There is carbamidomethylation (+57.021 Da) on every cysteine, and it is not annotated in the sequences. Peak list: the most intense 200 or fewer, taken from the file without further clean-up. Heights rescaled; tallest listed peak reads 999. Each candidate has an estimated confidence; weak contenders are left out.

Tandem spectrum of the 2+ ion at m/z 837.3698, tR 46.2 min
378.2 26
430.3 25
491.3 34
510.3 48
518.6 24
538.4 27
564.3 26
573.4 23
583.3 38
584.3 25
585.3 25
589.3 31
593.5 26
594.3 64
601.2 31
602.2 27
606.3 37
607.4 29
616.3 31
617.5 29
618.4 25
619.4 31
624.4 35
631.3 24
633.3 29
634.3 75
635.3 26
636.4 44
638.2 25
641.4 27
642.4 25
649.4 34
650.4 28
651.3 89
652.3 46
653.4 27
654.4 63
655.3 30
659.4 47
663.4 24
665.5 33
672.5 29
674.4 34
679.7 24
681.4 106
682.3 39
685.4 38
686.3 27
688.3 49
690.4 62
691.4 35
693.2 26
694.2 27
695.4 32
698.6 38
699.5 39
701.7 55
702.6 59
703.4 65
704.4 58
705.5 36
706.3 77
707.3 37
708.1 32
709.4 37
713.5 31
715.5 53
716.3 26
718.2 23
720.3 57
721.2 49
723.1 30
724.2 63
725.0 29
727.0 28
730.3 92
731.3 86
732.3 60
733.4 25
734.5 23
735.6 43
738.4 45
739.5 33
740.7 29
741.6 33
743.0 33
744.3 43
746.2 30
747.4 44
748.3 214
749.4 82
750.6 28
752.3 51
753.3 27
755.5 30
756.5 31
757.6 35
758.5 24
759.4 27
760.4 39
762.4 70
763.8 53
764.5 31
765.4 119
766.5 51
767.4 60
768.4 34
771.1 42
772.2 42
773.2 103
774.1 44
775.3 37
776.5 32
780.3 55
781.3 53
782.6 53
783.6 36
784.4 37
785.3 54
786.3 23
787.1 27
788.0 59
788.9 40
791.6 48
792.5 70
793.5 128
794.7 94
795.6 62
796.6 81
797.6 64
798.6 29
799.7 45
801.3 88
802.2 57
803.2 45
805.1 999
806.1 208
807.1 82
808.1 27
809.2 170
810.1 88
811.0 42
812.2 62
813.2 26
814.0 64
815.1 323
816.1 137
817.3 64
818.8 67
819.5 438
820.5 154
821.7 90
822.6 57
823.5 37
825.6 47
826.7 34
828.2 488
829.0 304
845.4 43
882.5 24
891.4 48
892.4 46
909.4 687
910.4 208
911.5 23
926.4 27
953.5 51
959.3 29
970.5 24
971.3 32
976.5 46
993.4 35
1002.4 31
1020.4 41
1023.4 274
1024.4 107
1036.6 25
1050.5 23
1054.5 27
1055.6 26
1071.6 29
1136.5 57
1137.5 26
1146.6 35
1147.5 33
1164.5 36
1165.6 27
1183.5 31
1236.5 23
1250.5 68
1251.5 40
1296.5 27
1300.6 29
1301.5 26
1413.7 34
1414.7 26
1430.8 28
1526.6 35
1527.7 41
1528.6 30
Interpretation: FFENLNPMGNSM(ox)EK
Probability correct: 99%
PTMs: oxidation on M12; Precursor error: +1.5 ppm; Intensity explained: 24%; Bond coverage: 6 of 13; Measured neutral mass: 1672.725 Da; Stretches of unproven order: F1-L5, P7-M8, S11-E13
Annotation: 624.4 (y5), 681.4 (y6), 909.4 (y8), 1023.4 (y9), 651.3 (b5), 765.4 (b6), 993.4 (b8), 1050.5 (b9), 1164.5 (b10), 1527.7 (b13), 891.4 (y8-H2O), 633.3 (b5-H2O), 634.3 (b5-NH3), 747.4 (b6-H2O), 748.3 (b6-NH3), 845.4 (b7-NH3), 828.2 (precursor-H2O++), 635.3 (b5-NH3 isotope), 652.3 (b5 isotope), 682.3 (y6 isotope), 749.4 (b6-NH3 isotope), 766.5 (b6 isotope), 910.4 (y8 isotope), 1024.4 (y9 isotope), 1165.6 (b10 isotope), 1528.6 (b13 isotope)

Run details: Recorded for this sample: run type: standard; material: synthetic tryptic peptide pool. Precursors were fragmented using CID; instrument: Orbitrap Fusion ETD. Low-resolution MS/MS; allow 0.5 m/z on fragment masses. These are synthetic peptides, not a digest.